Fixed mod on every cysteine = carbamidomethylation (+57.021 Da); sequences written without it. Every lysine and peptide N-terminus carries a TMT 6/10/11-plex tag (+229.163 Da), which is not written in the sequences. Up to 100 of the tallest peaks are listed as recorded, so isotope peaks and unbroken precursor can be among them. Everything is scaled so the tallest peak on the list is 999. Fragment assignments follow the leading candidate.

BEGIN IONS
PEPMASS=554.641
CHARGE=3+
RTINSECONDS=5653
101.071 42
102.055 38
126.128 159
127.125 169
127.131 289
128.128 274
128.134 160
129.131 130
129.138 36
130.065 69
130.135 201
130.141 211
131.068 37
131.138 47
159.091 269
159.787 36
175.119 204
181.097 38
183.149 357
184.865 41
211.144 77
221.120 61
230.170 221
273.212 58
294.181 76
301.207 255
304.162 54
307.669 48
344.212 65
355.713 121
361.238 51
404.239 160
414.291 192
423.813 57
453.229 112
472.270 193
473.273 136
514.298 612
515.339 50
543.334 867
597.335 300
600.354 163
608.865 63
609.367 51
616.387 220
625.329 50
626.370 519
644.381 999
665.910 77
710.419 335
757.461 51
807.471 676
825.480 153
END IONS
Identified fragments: 175.119 -> y_1; 304.162 -> y_2; 514.298 -> y_4; 453.229 -> y_7++; 301.207 -> b_1; 414.291 -> b_2; 543.334 -> b_3; 644.381 -> b_4; 757.461 -> b_5; 597.335 -> y_5-H3PO4; 710.419 -> y_6-H3PO4; 355.713 -> y_6-H3PO4++; 807.471 -> y_7-H3PO4; 404.239 -> y_7-H3PO4++; 626.370 -> b_4-H2O; 273.212 -> a_1; 515.339 -> a_3; 616.387 -> a_4; 183.149 -> internal IP-CO; 211.144 -> internal IP; 102.055 -> E immonium; 230.170 -> tag ion; 126.128 -> reporter; 127.125 -> reporter; 127.131 -> reporter; 128.128 -> reporter; 128.134 -> reporter; 129.131 -> reporter; 129.138 -> reporter; 130.135 -> reporter; 130.141 -> reporter; 131.138 -> reporter
Candidate: ALETIPIT(+79.97)PIER
Chance of being right: 99%
Modified residues: phosphorylation on T8
Molecular formula: C69[13C]4H126N16[15N]O24P
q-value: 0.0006
From protein: Bridge-like lipid transfer protein family member 1 (Bltp1, A2AAE1)
Location: 3989-4000
Protein's organism: Mus musculus
Precursor neutral mass: 1660.901 Da
Residues the ladder does not order: P6-T8, P9-I10

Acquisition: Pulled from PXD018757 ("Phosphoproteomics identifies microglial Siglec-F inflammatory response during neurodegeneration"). Organism: Mus musculus. Recorded for this sample: method: TMT labelled, phosphopeptide enrichment, LC-MS/MS. enzyme=trypsin. Fragmentation method: HCD.